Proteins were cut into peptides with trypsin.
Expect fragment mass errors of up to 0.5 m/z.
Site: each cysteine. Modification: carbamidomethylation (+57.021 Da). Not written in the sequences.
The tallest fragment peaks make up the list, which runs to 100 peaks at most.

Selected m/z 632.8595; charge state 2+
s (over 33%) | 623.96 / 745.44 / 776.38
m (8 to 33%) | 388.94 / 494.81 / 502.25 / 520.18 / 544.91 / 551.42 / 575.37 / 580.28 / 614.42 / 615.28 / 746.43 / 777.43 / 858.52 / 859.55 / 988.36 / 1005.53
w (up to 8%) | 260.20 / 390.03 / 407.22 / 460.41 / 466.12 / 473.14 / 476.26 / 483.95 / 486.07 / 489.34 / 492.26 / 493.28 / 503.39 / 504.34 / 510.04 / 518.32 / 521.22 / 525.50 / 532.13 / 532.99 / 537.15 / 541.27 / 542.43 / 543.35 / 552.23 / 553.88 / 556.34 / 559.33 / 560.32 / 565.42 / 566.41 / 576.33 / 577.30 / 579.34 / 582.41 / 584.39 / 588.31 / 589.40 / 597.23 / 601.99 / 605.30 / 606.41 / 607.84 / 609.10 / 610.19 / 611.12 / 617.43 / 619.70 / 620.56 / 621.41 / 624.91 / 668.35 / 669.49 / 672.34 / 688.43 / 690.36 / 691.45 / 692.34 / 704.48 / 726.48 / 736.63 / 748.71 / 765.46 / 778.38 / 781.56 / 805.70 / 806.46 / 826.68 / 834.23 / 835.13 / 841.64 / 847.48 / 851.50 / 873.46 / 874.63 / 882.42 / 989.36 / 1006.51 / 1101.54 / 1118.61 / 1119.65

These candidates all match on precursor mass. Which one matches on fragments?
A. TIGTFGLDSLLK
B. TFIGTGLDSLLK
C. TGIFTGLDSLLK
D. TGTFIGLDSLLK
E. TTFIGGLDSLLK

Candidate D.

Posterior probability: 0.99
Fragment annotation:
  460.41 y4
  575.37 y5
  688.43 y6
  745.44 y7
  858.52 y8
  407.22 b4
  520.18 b5
  577.30 b6
  690.36 b7
  1118.61 b11
  544.91 y10-H2O 2+
  502.25 b5-H2O
  559.33 b6-H2O
  672.34 b7-H2O
  492.26 a5
  1005.53 b10 or y9
  623.96 prec-H2O 2+
  521.22 b5 M+1
  576.33 y5 M+1
  746.43 y7 M+1
  859.55 y8 M+1